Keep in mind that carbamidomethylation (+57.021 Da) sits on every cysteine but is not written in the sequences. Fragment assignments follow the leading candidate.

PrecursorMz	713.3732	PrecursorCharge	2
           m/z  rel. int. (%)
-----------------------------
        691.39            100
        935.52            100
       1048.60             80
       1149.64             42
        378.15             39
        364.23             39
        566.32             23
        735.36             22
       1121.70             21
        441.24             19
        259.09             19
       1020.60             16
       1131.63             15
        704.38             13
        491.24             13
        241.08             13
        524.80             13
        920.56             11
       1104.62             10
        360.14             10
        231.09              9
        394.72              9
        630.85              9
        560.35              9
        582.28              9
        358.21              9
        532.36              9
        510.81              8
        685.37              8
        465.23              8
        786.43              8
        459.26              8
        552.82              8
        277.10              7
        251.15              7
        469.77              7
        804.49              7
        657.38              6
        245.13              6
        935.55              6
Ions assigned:
277.10  y2
378.15  y3
491.24  y4
735.36  y6
364.23  b3
560.35  b5
691.39  b6
935.52  b8
1048.60  b9
524.80  b9^2+
1149.64  b10
259.09  y2-H2O
360.14  y3-H2O
459.26  b8-H2O^2+
1131.63  b10-H2O
566.32  b10-H2O^2+
630.85  b11-H2O^2+
532.36  a5
1020.60  a9
704.38  precursor-H2O^2+
245.13  int(PF)
251.15  int(LH)
358.21  int(PFI)
465.23  int(HPVM)
685.37  int(PVMPFI)
Shortlist:
1. LLHPVMPFITEE 0.99
Monoisotopic mass: 1424.7374 Da
Precursor error: -3.9 ppm
Matched intensity: 81%
From protein: Valine--tRNA ligase (valS, Q9A8N3)
Position in protein: 705-716
Protein's organism: Caulobacter vibrioides
Observed mass: 1424.732 Da
Peptide ends: one end was not made by the enzyme

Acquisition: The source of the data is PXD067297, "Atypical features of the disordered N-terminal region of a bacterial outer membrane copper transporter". The sample derives from Caulobacter vibrioides NA1000. The sample: strain: NA1000; medium: PYE. The sample was digested using trypsin. The mass spectrometer used for acquisition was timsTOF Pro.